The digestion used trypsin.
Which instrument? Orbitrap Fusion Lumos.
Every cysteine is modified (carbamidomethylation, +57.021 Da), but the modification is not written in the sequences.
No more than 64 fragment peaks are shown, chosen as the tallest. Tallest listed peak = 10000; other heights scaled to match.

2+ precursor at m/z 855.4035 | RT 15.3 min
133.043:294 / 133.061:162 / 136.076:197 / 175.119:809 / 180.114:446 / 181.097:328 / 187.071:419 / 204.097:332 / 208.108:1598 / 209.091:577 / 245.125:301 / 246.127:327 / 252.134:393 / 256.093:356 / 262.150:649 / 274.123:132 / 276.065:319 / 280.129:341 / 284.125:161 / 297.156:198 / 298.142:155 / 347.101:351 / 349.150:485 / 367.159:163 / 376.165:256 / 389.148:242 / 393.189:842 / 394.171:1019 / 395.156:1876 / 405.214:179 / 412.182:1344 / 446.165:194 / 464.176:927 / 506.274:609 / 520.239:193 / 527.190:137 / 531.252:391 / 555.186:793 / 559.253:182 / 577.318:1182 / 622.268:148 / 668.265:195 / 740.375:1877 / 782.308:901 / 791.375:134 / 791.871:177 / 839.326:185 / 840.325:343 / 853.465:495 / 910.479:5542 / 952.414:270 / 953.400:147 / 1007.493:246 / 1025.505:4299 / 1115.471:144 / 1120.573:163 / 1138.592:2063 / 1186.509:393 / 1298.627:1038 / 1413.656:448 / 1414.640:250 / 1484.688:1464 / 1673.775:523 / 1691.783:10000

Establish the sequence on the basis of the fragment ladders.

Precursor record: m/z 855.4035 | charge 2+ | neutral mass 1708.792 Da.

The y ladder begins at 19.018 (water plus a proton) and is read from the C-terminus:
y1 175.119: +156.101 = R
y2 262.150: +87.031 = S
y3 393.189: +131.039 = M
y4 506.274: +113.085 = L/I
y5 577.318: +71.044 = A
y6 740.375: +163.057 = Y
y7 853.465: +113.090 = L/I
y8 910.479: +57.014 = G
y9 1025.505: +115.026 = D
y10 1138.592: +113.087 = L/I
y11 1298.627: +160.035 = C(+57.02)
y12 1413.656: +115.029 = D
y13 1484.688: +71.032 = A
Spacing between the final y ion and MH+: 225.11 = tentatively P + Q, order unknown

b series, read from the N-terminus, beginning at a proton (1.007):
b? 297.156: +296.149 = an unresolved gap
b? 412.182: +115.026 = D

Putting the steps together: (225.11 Da)ADCLDGLYALMSR. This is not a full sequence. Each L may be isoleucine.

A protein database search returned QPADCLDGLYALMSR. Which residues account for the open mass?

225.11: QP, 225.111 by calculation
Peptide mass: 1708.791 Da (calculated).

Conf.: high
Peak assignments: 910.479 (y8); 1025.505 (y9); 1138.592 (y10); 740.375 (y6); 395.156 (b4-NH3); 208.108 (b2-H2O); 1484.688 (y13); 412.182 (b4); 577.318 (y5); 1298.627 (y11); 394.171 (b4-H2O); 782.308 (b7-H2O); 393.189 (y3); 175.119 (y1); 555.186 (b5-NH3); 262.150 (y2); 506.274 (y4); 209.091 (b2-NH3); 853.465 (y7); 1413.656 (y12); 187.071 (AD internal); 1186.509 (b11-H2O); 347.101 (ADC internal); 840.325 (b8-NH3); 280.129 (b3-NH3); 246.127 (CL-CO internal); 276.065 (DC internal); 245.125 (y2-NH3); 133.043 (imm C(cam)); 952.414 (b9-H2O); 376.165 (y3-NH3); 1007.493 (y9-H2O); 389.148 (DCL internal); 297.156 (b3); 136.076 (imm Y); 668.265 (b6-NH3); 839.326 (b8-H2O); 405.214 (GLYA internal); 791.871 (y14(2+) iso1); 1120.573 (y10-H2O); 284.125 (PAD internal); 953.400 (b9-NH3); 1115.471 (b10-H2O); 791.375 (y14(2+)); 274.123 (CL internal)